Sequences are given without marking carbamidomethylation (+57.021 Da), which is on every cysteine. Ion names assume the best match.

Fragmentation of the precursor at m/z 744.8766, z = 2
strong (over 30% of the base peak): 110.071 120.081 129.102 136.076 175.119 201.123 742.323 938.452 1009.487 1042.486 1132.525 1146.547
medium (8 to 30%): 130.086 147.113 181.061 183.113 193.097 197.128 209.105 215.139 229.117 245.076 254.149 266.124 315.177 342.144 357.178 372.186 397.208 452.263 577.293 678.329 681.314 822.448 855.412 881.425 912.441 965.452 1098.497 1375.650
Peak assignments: y1 = 175.12; y5 = 681.31; y7 = 881.43; y8 = 938.45; y9 = 1009.49; y10 = 1146.55; y13 = 1375.65; b2 = 215.14; b2-H2O = 197.13; b3-H2O = 254.15; SI-H2O internal = 183.11; SI internal = 201.12; AH internal = 209.11; GAH internal = 266.12; immonium H = 110.07; immonium F = 120.08
First choice: ITGAHAGSIFACQR (confidence 90%)
PTMs: only the fixed ones
Molecular formula: C63H101N21O19S
Theoretical neutral mass: 1487.7303 Da
Bonds covered: 8 of 13
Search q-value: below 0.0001
Order taken from the database: G3-A4, S8-I9, F10-Q13

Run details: The sample comes from Schistosoma mansoni. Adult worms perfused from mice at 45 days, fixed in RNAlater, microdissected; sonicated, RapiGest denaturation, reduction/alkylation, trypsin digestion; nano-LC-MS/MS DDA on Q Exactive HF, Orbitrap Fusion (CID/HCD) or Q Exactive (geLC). Recorded for this sample: material: male posterior third (back end); time: adult, 45 days after mouse infection; sex: male. Protein cleavage by trypsin.